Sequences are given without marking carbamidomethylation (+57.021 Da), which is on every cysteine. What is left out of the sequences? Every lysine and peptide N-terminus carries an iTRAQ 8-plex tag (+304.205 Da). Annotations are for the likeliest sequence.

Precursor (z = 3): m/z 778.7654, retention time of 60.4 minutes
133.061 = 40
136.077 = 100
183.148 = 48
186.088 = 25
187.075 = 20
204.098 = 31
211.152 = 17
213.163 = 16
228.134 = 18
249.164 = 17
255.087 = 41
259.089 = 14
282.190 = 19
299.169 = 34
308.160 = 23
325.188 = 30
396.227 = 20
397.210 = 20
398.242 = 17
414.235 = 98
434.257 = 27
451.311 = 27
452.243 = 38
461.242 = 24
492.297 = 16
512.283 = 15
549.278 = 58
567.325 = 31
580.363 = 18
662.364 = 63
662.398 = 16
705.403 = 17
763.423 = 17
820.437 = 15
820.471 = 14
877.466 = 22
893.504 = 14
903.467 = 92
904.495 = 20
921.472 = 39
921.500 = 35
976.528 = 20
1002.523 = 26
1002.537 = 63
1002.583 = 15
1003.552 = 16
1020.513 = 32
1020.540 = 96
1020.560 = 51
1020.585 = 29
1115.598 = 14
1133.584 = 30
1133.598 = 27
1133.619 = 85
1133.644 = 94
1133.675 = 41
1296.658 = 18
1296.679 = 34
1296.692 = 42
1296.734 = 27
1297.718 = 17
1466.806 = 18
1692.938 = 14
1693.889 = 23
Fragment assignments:
ion	m/z
y(1)+	133.061
y(2)+	204.098
y(4)+	414.235
b(1)+	434.257
b(2)+	549.278
b(3)+	662.364
b(4)+	763.423
b(5)+	820.437
b(6)+	921.472
b(7)+	1020.560
b(8)+	1133.644
b(9)+	1296.692
b(11)+	1466.806
y(2)-H2O+	186.088
y(3)-H2O+	299.169
y(4)-H2O+	396.227
y(4)-NH3+	397.210
y(12)-NH3+	1297.718
b(6)-H2O+	903.467
b(7)-H2O+	1002.537
int(QV)	228.134
int(LNP)	325.188
int(IGQV)	398.242
Imm-Y	136.077
Sequence: EDLTGTVLYIGQVLNPLAN (almost certain, 99%)
Modified residues: only the fixed ones
Monoisotopic mass: 2333.2785 Da
Share of listed intensity explained: 49%
Bond coverage: 13 of 18
Taxon: Arachis hypogaea
Order not shown by the fragments: I10-G11, Q12-N15, P16-L17

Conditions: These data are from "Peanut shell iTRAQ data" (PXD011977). Sampled organism(s): Arachis hypogaea. Recorded for this sample: run type: fraction series; material: shell; extract: high-pH reversed-phase peptide fraction; itraq channels: mixed treatment conditions. Proteolysis: trypsin. The mass spectrometer was TripleTOF 5600.